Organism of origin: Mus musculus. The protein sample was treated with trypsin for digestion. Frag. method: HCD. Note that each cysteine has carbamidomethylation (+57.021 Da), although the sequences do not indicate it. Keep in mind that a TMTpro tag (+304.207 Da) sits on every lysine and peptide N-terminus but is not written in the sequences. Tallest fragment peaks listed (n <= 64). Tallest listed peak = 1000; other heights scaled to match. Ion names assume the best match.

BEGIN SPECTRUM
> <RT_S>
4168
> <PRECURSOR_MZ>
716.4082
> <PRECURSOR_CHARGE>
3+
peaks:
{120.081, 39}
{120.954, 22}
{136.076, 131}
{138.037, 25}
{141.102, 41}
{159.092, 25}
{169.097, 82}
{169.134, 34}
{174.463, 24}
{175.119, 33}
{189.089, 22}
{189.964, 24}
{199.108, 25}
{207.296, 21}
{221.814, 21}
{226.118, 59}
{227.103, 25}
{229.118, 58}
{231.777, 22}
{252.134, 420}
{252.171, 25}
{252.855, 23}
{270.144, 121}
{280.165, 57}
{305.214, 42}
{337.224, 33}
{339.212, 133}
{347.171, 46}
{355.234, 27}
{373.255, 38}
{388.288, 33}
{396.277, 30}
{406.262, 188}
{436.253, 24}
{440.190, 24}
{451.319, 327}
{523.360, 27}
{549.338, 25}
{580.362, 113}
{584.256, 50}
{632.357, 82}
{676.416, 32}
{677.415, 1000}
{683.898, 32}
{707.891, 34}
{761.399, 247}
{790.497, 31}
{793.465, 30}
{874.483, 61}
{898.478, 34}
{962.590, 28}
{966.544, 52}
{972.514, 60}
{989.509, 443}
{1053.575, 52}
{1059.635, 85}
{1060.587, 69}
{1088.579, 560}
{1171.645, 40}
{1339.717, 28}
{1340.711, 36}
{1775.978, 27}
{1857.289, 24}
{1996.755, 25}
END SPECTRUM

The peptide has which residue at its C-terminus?
Lysine (K)

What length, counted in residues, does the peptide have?
14 residues in total.

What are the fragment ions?
141.102: internal PA-CO, 169.097: internal PA, 199.108: internal PE-CO, 227.103: internal PE, 229.118: internal ID, 252.134: internal PAT-H2O, 270.144: internal PAT, 305.214: tag ion, 339.212: y3(2+), 406.262: b1, 451.319: y1, 580.362: y2, 584.256: internal PEEID, 632.357: b3, 677.415: y3, 761.399: b4, 790.497: y4, 874.483: b5, 962.590: y6, 989.509: b6, 1059.635: y7, 1060.587: a7, 1088.579: b7

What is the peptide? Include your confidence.
1. TPEEIDVPATIPEK (0.99)

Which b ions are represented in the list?
b1, b3, b4, b5, b6 and b7.

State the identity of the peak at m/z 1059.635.
That peak, m/z 1059.635, is y7: the last 7 residues (PATIPEK), charge 1+.

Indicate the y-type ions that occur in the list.
y1, y2, y3, y4, y6 and y7.

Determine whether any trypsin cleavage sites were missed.
No missed sites.